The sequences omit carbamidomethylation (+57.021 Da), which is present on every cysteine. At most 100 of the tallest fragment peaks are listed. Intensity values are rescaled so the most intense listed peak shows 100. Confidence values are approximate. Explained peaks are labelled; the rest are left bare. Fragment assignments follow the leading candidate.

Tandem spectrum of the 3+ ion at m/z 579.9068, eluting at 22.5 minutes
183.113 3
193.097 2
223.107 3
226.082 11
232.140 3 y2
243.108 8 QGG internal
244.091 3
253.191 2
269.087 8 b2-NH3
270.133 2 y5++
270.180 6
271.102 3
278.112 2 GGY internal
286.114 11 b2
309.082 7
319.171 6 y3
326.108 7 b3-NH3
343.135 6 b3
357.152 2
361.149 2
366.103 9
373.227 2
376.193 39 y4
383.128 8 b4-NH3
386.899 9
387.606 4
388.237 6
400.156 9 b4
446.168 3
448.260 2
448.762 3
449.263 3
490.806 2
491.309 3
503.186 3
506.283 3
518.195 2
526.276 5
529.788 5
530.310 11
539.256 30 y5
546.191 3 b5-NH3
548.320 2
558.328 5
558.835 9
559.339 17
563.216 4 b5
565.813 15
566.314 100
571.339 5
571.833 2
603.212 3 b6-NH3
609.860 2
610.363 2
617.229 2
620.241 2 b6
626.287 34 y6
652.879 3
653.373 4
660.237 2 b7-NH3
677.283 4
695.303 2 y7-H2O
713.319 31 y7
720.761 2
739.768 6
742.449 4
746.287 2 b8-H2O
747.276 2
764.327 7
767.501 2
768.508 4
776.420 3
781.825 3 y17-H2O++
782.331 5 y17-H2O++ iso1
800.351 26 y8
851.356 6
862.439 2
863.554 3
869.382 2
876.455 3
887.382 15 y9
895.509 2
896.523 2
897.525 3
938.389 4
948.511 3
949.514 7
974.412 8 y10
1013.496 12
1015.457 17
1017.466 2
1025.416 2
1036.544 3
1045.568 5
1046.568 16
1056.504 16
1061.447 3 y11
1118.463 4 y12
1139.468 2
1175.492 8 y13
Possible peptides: {"[+43.0058]-NQGGYGGSSSSSSYGSGR": "high, 99%"}
Molecular formula: C67H100N24O31 | Theoretical neutral mass: 1736.6986 Da | Mass error: -0.0 ppm | Matched intensity: 40% | Residues the ladder does not order: N1-Q2, G17-R18

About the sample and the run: The biological source of the sample is Homo sapiens. The sample: strain: BT-474; material: cultured breast cancer cells; extract: full proteome, hydrophilic strong anion exchange fractionation; fraction: 3. The proteins underwent trypsin digestion. Frag. method: HCD.